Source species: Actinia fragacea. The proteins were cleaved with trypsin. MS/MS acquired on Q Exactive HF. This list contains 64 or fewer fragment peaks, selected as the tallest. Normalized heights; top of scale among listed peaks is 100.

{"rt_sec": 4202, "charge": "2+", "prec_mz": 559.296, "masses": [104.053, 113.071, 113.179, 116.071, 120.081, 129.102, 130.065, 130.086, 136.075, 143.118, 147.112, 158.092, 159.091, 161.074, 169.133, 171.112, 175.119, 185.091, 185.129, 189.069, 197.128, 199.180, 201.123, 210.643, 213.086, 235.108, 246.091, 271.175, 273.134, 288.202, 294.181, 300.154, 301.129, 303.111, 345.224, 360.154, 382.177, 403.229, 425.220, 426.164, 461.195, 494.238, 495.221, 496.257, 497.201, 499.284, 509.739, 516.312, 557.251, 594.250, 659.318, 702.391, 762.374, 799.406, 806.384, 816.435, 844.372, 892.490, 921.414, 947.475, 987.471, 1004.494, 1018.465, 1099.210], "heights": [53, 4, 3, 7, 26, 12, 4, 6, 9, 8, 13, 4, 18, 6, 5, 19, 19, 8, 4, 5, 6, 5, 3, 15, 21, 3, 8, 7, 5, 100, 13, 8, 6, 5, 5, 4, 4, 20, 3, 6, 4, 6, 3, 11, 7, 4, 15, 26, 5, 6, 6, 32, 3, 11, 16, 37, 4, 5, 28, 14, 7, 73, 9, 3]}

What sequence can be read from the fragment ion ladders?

The precursor at m/z 559.296, charge 2+, has a neutral mass of 1116.577 Da.

y series, C-terminal end first, starting from the mass of water plus a proton (19.018):
y1 175.119: +156.101 = R
y2 288.202: +113.083 = L/I
y3 403.229: +115.027 = D
y4 516.312: +113.083 = L/I
y5 702.391: +186.079 = W
y6 816.435: +114.044 = N
y7 947.475: +131.040 = M
y8 1004.494: +57.019 = G
Delta mass, final y ion to intact peptide (MH+): 113.09 = L/I

The peptide assignment is IGMNWLDLR, for which the calculated mass is 1116.575 Da. The ladders do not distinguish L from I.

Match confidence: very high
Ion assignments: y1 (175.119), y2 (288.202), y3 (403.229), y4 (516.312), y5 (702.391), y6 (816.435), y7 (947.475), y8 (1004.494), b2 (171.112), y1-NH3 (158.092), y2-NH3 (271.175), y4-NH3 (499.284), y6-NH3 (799.406), y8-NH3 (987.471), y8-NH3^2+ (494.238), a2 (143.118), int(GM-CO) (161.074), int(GM) (189.069), int(MN) (246.091), int(NW-CO) (273.134), int(NW) (301.129), int(GMN) (303.111), imm(M) (104.053), imm(W) (159.091)